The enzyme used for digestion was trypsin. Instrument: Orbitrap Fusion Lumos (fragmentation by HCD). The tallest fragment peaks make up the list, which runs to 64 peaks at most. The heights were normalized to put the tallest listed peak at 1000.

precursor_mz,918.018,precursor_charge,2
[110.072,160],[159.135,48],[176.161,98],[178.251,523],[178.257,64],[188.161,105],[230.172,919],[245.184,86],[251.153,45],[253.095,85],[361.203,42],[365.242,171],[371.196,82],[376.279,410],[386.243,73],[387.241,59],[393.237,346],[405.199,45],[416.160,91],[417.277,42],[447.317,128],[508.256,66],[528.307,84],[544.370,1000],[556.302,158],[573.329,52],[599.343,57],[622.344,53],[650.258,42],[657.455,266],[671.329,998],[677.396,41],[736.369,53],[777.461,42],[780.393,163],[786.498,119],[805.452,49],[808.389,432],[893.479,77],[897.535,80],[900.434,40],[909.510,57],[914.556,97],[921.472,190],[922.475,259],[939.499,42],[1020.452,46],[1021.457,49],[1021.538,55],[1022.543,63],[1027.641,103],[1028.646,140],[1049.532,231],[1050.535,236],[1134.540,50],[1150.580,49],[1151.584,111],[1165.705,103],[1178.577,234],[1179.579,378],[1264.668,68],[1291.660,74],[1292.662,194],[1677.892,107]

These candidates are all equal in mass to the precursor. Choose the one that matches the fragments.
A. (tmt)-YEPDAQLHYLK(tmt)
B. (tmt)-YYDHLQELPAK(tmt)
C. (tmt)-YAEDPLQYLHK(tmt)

B, i.e. (tmt)-YYDHLQELPAK(tmt). Per candidate, the matched b and y ions number 2 for A, 15 for B and 2 for C.

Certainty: firm
Fragment ions: 110.072: H immonium | 230.172: tag ion | 251.153: internal-HL | 253.095: internal-DH | 365.242: a1 | 371.196: internal-LQE | 376.279: y1 | 393.237: b1 | 416.160: internal-YDH | 447.317: y2 | 508.256: internal-HLQE | 528.307: a2 | 544.370: y3 | 556.302: b2 | 657.455: y4 | 671.329: b3 | 780.393: a4 | 786.498: y5 | 808.389: b4 | 893.479: a5 | 897.535: y6-NH3 | 909.510: prec-NH3^2 | 914.556: y6 | 921.472: b5 | 1021.538: a6 | 1022.543: a6 isotope | 1027.641: y7 | 1049.532: b6 | 1050.535: b6 isotope | 1150.580: a7 | 1178.577: b7 | 1291.660: b8